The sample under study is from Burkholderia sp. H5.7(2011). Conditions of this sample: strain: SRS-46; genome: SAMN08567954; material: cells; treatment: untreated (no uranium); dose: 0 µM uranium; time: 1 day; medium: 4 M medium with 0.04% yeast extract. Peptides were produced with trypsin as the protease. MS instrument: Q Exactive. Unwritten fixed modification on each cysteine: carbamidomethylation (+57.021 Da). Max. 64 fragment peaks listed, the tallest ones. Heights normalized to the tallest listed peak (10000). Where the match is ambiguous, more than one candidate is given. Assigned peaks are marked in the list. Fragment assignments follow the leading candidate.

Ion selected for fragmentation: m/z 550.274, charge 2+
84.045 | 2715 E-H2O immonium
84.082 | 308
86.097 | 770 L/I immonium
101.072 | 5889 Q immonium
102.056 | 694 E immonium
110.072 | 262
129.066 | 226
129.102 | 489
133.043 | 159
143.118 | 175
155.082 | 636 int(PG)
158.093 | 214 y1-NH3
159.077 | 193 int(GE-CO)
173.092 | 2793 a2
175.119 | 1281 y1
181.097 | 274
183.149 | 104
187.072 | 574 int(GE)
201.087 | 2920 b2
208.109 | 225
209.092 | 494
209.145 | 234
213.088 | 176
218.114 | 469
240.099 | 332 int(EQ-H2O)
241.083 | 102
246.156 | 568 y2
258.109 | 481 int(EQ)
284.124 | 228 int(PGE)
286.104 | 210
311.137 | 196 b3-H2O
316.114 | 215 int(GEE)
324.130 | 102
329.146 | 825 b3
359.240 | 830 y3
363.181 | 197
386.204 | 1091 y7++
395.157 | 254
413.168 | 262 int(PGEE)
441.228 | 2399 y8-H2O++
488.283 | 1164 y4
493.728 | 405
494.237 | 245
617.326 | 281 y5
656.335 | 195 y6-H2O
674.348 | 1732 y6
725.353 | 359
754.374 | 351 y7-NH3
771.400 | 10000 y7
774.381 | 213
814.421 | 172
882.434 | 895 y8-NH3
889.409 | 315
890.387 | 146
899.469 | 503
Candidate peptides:
* AEQPGEELAR	near certain, 99%
Modified residues: none | Calculated mass: 1098.5306 Da | Order taken from the database: A1-E2